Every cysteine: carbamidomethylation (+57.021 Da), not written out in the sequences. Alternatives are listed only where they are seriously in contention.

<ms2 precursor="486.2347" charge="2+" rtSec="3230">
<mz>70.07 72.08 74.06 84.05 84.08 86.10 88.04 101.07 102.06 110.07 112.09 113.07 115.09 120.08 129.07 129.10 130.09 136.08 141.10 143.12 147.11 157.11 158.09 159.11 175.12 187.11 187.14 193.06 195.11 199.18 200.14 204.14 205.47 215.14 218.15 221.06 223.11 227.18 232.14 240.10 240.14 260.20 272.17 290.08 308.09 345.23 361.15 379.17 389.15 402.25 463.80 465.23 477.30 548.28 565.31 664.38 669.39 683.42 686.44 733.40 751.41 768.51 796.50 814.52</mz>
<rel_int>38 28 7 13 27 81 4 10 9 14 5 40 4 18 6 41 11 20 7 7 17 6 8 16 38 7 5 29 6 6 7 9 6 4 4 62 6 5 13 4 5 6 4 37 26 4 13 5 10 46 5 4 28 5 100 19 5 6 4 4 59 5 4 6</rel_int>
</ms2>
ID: GM[Dioxidation]SVYGLGR
Probability: 90%
PTMs: dioxidation on M2 | Theoretical neutral mass: 970.4542 Da | Error: +0.6 ppm | Share of listed intensity explained: 59% | Bond coverage: 7 of 8 | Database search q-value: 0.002 | Protein match: Calponin-3 (CNN3, Q15417) | Position in protein: 257-265 | Species: Homo sapiens | Observed mass: 970.455 Da
Matched peaks: y5 (565.31); imm L/I (86.10); b2 (221.06); y7 (751.41); y4 (402.25); y1 (175.12); b3-H2O (290.08); a2 (193.06); imm V (72.08); b3 (308.09); imm Y (136.08); y6 (664.38); int(SV-CO) (159.11); y2 (232.14); b4-H2O (389.15); y1-NH3 (158.09); int(SV) (187.11); y1-H2O (157.11); y5-NH3 (548.28); imm R-NH3 (112.09); y3 (345.23); y7-H2O (733.40)

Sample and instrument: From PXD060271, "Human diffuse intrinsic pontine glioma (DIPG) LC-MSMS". This sample is of Homo sapiens origin. The enzyme used for digestion was trypsin. The fragmentation method was HCD, and the measurements were made on Q Exactive HF.